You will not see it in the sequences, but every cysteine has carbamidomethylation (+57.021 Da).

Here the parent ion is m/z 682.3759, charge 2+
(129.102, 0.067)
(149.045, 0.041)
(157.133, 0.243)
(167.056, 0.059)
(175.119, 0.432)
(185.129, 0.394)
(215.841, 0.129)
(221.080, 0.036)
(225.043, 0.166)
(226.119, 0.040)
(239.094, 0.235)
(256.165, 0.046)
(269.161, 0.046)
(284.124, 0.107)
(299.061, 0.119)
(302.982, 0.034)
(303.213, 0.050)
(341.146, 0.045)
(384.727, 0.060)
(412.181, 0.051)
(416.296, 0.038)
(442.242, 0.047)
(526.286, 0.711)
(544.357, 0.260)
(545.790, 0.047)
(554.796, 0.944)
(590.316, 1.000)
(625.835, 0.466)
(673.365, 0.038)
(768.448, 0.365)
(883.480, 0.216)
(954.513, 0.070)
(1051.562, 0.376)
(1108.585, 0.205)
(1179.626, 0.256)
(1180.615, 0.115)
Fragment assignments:
590.316  y12²⁺
554.796  y11²⁺
526.286  y10²⁺
625.835  y13²⁺
175.119  y1
185.129  b2
1051.562  y10
768.448  y7
544.357  y5
1179.626  y12
157.133  a2
883.480  y8
1108.585  y11
284.124  PAD internal
954.513  y9
384.727  y7²⁺
303.213  y2
442.242  y8²⁺
545.790  y11-H2O²⁺
256.165  b3
341.146  GPAD internal
226.119  AGP internal
416.296  y3
673.365  precursor-H2O²⁺
Possible identities:
#1 IAAGPADSHGAIKR - confident
Calculated mass: 1362.7368 Da
Precursor mass error: +0.3 ppm
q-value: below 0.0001
From protein: Acyl-CoA hydratase (FRAAL0396, Q0RTM7)
Neutral mass: 1362.737 Da
Stretches of unproven order: S8-H9, G10-A11

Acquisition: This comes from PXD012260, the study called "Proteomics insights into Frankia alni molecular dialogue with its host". The sample analysed here came from Frankia alni ACN14a. The sample: strain: ACN14a. Proteins were subjected to digestion with trypsin. Data were collected on Q Exactive.